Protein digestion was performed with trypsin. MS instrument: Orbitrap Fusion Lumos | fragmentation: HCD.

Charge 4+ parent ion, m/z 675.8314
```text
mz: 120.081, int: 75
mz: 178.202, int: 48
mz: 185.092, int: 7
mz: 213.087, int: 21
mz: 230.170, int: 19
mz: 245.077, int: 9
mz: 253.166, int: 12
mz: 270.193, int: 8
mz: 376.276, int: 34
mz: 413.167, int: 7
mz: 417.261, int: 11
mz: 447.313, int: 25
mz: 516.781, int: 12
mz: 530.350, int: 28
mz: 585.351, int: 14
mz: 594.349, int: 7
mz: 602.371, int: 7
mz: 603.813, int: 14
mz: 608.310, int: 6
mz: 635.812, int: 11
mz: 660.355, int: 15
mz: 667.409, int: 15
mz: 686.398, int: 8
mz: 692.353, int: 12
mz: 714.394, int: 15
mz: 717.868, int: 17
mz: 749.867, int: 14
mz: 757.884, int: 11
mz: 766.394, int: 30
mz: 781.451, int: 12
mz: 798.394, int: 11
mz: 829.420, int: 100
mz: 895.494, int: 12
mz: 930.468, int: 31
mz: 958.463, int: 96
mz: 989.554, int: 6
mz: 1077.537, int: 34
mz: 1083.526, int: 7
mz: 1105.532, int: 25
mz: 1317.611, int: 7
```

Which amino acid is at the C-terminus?
That is lysine (K).

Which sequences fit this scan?
  LRFPAEDEFPDLSSHNNHM[Oxidation]AK[TMT6plex]: 99%

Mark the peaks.
120.081: F immonium | 185.092: int PD-CO | 213.087: int PD | 230.170: cleaved tag | 245.077: int ED | 253.166: b2-NH3 | 270.193: b2 | 376.276: y1 | 413.167: int PAED | 417.261: b3 | 447.313: y2 | 530.350: y3-CH4SO | 585.351: b5 | 594.349: y3 | 603.813: y9-CH4SO 2+ | 635.812: y9 2+ | 660.355: y10-CH4SO 2+ | 667.409: y4-CH4SO | 686.398: a6 | 692.353: y10 2+ | 714.394: b6 | 717.868: y11-CH4SO 2+ | 749.867: y11 2+ | 766.394: y12-CH4SO 2+ | 781.451: y5-CH4SO | 798.394: y12 2+ | 829.420: b7 | 895.494: y6-CH4SO | 930.468: a8 | 958.463: b8 | 1077.537: a9 | 1105.532: b9 | 1317.611: b11

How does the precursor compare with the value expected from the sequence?
Calc. m/z 675.8314, error 0.0 ppm.

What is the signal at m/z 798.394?
Identity of m/z 798.394: y12 2+ - the last 12 residues (PDLSSHNNHMAK), charge 2+.

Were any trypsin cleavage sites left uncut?
1, on the C-terminal side of R2.